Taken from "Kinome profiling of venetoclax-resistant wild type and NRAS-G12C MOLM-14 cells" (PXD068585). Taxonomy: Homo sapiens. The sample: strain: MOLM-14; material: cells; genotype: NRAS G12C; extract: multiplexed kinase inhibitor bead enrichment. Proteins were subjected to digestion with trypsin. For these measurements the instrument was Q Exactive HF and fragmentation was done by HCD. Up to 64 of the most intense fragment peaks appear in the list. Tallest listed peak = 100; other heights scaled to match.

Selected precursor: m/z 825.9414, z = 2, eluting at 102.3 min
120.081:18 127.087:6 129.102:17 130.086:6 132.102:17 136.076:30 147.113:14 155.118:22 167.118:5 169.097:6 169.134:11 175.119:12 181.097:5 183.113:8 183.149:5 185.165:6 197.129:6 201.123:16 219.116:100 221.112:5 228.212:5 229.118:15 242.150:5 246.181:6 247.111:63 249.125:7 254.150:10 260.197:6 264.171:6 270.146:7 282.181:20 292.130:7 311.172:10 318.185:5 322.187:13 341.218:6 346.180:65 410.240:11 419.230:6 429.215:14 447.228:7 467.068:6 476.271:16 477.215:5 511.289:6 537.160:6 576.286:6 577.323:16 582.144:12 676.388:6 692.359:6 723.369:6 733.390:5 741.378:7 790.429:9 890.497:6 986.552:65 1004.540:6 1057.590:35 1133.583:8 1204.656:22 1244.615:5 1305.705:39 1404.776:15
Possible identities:
- M[Oxidation]VVTFAPVNVTTEVK (confidence 0.99)
Mods: oxidation on M1; Cleavages seen: 11 of 14; Order not fixed by the main ion series: M1-V2, P7-V8, T12-E13
Assigned peaks:
* 147.11 = y1
* 246.18 = y2
* 476.27 = y4
* 577.32 = y5
* 676.39 = y6
* 790.43 = y7
* 986.55 = y9
* 1057.59 = y10
* 1204.66 = y11
* 1305.71 = y12
* 1404.78 = y13
* 247.11 = b2
* 346.18 = b3
* 447.23 = b4
* 129.10 = y1-H2O
* 130.09 = y1-NH3
* 183.11 = b2-CH4SO
* 282.18 = b3-CH4SO
* 429.22 = b4-H2O
* 576.29 = b5-H2O
* 219.12 = a2
* 318.19 = a3
* 419.23 = a4
* 169.10 = int. AP
* 169.13 = int. PV-CO
* 197.13 = int. PV
* 201.12 = int. VT
* 229.12 = int. EV
* 249.13 = int. TF
* 311.17 = int. PVN
* 410.24 = int. PVNV
* 511.29 = int. PVNVT
* 120.08 = imm. F